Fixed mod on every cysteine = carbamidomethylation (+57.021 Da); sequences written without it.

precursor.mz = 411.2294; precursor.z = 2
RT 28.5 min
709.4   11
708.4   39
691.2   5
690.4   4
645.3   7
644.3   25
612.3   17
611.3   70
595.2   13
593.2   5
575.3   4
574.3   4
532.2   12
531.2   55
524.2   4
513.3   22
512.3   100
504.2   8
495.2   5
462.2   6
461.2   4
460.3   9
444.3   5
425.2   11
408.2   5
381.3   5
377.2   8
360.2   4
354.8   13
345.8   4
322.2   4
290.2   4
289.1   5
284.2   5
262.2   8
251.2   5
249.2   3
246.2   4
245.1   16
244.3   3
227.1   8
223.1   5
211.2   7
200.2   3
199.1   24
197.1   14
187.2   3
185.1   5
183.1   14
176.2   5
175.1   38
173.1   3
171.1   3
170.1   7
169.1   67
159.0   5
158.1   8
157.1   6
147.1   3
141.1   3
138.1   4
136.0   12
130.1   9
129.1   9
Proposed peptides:
#1 LPVSYSR (0.99)
Monoisotopic mass: 820.4443 Da | Precursor mass error: -0.1 ppm | Matched intensity: 50% | Backbone bonds with an ion: 6 of 6 | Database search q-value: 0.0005 | Measured neutral mass: 820.444 Da | Residues the ladder does not order: none
Fragment matches:
mz,ion
136.0,immonium Y
158.1,y1-NH3+
175.1,y1+
183.1,a2+
211.2,b2+
245.1,y2-NH3+
262.2,y2+
354.8,y6++
408.2,y3-NH3+
425.2,y3+
495.2,y4-NH3+
512.3,y4+
513.3,y4+ iso1
593.2,y5-H2O+
611.3,y5+
612.3,y5+ iso1
690.4,y6-H2O+
708.4,y6+
709.4,y6+ iso1

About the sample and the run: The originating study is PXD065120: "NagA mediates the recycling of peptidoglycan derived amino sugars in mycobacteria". Species of origin: Mycolicibacterium smegmatis. Sample conditions: material: whole cells; medium: Middlebrook 7H9; time: mid-exponential phase (OD600 0.8); genotype: nagA deletion mutant. enzyme=trypsin. Data were collected on Orbitrap Fusion. Fragment tolerance: 0.5 m/z.